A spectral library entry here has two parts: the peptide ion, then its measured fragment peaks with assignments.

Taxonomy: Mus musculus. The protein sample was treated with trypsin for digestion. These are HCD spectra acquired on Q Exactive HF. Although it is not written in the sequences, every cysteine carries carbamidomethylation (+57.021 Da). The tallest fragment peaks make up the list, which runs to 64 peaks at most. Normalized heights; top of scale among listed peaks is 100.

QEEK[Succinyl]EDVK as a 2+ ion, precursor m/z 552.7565
101.071	18	a1
102.055	20	E immonium
110.071	43	?
112.087	7	?
120.081	19	?
129.066	9	?
129.102	70	y1-H2O
130.050	6	?
130.086	40	y1-NH3
136.076	6	?
140.143	7	?
147.113	85	y1
155.093	5	?
158.093	7	?
167.082	8	?
175.119	32	?
183.113	16	?
184.097	60	?
187.071	7	?
191.117	6	?
195.075	17	?
197.128	6	?
198.087	9	?
212.103	11	?
213.087	19	?
215.139	8	?
218.061	28	?
228.171	11	y2-H2O
230.113	11	a2
239.093	7	?
240.097	17	b2-H2O
240.133	6	?
241.082	18	b2-NH3
246.181	100	y2
258.108	6	b2
262.152	7	?
266.125	15	?
272.172	14	?
274.186	6	?
285.155	9	?
294.144	8	?
321.159	6	?
322.141	5	?
323.146	6	?
340.150	11	?
358.160	6	?
361.208	15	y3
369.139	8	b3-H2O
394.218	7	?
422.216	21	?
472.241	12	y4-H2O
473.192	5	?
477.261	8	?
490.254	24	y4
493.742	14	?
516.902	8	?
525.713	6	?
530.760	7	?
543.752	14	precursor-H2O++
718.357	12	y5
741.306	9	?
761.377	16	?
841.317	25	b6-H2O
847.404	10	y6
Probability: 90%